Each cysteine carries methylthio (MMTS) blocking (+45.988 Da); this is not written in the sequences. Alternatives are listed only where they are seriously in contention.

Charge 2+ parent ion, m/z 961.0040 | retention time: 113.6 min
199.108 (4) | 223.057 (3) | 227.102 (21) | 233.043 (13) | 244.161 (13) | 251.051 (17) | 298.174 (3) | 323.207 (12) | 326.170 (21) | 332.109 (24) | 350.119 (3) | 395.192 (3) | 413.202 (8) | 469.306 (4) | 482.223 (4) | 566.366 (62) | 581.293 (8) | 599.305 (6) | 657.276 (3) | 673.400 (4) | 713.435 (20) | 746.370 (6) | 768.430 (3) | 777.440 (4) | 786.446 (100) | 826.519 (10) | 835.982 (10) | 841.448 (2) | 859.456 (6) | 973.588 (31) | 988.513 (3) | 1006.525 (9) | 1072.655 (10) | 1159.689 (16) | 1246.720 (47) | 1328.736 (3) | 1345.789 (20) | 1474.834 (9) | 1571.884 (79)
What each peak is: [(566.366, "y5"), (713.435, "y6"), (826.519, "y7"), (973.588, "y8"), (1072.655, "y9"), (1159.689, "y10"), (1246.720, "y11"), (1345.789, "y12"), (673.400, "y12^2+"), (1474.834, "y13"), (1571.884, "y14"), (786.446, "y14^2+"), (835.982, "y15^2+"), (251.051, "b2"), (350.119, "b3"), (777.440, "y14-H2O^2+"), (233.043, "b2-H2O"), (332.109, "b3-H2O"), (657.276, "b6-H2O"), (223.057, "a2"), (199.108, "PE-CO internal"), (227.102, "PE internal"), (298.174, "TVP internal"), (323.207, "PPK internal"), (326.170, "VPE internal"), (413.202, "PEVS internal"), (599.305, "PEVSSV internal")]
Proposed sequence: CTVPEVSSVFIFPPKPK (prob. 0.99)
Modified residues: only the fixed ones
Elemental formula: C90H141N19O23S2
Calculated mass: 1919.9889 Da
Precursor mass error: +2.4 ppm
Matched intensity: 90%
Backbone bonds with an ion: 11 of 16
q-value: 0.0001
Observed mass: 1919.993 Da
Termini: one end was not made by the enzyme
Order not fixed by the main ion series: C1-T2, P13-K17

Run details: Enzymatic digestion was performed using trypsin. Spectrometer: LTQ Orbitrap Elite.